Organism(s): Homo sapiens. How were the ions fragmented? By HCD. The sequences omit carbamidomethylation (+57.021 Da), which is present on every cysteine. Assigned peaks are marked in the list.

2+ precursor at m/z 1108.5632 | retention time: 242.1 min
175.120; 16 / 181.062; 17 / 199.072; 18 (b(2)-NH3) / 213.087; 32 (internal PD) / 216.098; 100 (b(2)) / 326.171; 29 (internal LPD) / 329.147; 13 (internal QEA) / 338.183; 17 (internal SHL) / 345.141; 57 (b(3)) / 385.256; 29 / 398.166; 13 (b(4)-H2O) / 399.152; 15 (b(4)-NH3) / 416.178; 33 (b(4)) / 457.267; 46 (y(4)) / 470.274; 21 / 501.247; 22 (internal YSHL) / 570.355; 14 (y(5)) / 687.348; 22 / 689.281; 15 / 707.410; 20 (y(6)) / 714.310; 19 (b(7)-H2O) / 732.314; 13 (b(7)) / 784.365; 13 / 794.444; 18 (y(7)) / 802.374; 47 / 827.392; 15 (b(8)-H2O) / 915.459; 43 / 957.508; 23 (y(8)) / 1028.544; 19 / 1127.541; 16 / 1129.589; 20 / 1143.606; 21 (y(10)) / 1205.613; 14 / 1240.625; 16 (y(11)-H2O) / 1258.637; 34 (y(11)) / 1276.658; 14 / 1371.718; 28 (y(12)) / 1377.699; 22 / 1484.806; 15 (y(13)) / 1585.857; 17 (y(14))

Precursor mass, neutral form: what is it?
In daltons, 2215.112, from (m/z − 1.00728) × 2.

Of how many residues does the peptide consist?
Length: 20 residues.

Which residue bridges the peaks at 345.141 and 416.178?
Measured gap 71.037 versus residue mass 71.037: a match to alanine (A).

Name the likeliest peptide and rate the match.
- SQEASQTLLDSVYSHLPDLL (99%)

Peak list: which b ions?
b2, b3, b4 and b7.